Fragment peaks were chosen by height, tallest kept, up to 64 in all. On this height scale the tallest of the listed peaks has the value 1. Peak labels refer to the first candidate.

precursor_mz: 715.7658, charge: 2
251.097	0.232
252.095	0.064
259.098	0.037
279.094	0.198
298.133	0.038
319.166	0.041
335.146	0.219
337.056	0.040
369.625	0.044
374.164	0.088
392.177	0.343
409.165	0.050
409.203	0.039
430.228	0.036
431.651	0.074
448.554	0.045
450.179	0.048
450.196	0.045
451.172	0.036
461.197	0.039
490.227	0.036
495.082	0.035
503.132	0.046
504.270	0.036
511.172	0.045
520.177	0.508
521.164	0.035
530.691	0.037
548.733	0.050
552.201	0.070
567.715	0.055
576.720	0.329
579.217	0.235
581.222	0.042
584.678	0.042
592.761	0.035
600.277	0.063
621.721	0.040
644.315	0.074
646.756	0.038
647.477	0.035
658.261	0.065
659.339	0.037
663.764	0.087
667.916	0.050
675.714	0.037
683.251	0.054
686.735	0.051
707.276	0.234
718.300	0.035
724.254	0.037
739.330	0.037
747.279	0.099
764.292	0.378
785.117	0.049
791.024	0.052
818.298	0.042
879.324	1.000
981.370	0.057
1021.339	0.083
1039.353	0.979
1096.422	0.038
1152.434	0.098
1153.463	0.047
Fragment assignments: 251.10 (a2), 279.09 (b2), 335.15 (y2), 374.16 (b3-H2O), 392.18 (b3), 431.65 (y7-NH3^2), 450.18 (y3), 511.17 (y8-H2O^2), 520.18 (y8^2), 552.20 (b4), 567.72 (y9-H2O^2), 576.72 (y9^2), 579.22 (y4), 658.26 (y10^2), 707.28 (y5), 724.25 (b6), 747.28 (y6-NH3), 764.29 (y6), 879.32 (y7), 981.37 (b8), 1021.34 (y8-H2O), 1039.35 (y8), 1152.43 (y9)
First choice: DYLC(+57.02)DGQEDC(+57.02)R
ID confidence: almost certain
Mass error: -4.7 ppm; Intensity explained: 75%; Backbone bonds with an ion: 9 of 10; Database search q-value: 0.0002; Protein match: Basement membrane-specific heparan sulfate proteoglycan core protein (Hspg2, Q05793); Residues: 301-311; Residues whose order the peaks leave open: C10-R11

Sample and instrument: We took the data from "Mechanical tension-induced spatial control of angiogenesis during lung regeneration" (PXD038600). Source species: Mus musculus. Sample conditions: strain: C57BL/6; material: lung; extract: extracellular matrix. The peptides result from digestion with trypsin. The measurements were made on Q Exactive HF.